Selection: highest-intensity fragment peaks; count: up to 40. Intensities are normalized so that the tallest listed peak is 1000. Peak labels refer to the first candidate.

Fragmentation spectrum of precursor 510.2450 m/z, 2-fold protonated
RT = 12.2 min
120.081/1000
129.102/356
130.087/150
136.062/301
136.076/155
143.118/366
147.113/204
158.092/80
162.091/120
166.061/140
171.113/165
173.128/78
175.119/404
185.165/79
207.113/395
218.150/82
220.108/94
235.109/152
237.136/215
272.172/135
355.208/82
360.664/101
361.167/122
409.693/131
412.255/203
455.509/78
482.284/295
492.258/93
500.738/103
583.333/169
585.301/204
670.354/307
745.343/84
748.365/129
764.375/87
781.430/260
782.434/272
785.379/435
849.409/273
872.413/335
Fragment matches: 120.081: imm F | 785.379: y9 | 207.113: a2 | 129.102: y1-H2O | 872.413: y10 | 670.354: y8 | 147.113: y1 | 412.255: y4 | 235.109: b2 | 130.087: y1-NH3 | 218.150: y2
Assignment: FSDSGGGPPAK - firm
Modified residues: none | Chemical formula: C44H66N12O16 | Theoretical neutral mass: 1018.4720 Da | Bond coverage: 6 of 10 | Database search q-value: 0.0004 | Organism: Homo sapiens | Cleavage: one end was not made by the enzyme

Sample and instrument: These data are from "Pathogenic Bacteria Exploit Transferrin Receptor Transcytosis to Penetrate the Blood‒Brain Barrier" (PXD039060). The sample was prepared from Homo sapiens. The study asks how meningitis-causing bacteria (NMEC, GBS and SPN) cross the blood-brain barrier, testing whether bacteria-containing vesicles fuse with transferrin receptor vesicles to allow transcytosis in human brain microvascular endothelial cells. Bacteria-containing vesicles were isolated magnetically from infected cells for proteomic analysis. Experimental condition: strain: HBMEC (human brain microvascular endothelial cells). Proteolysis: trypsin. MS/MS on Q Exactive HF, fragmentation by HCD.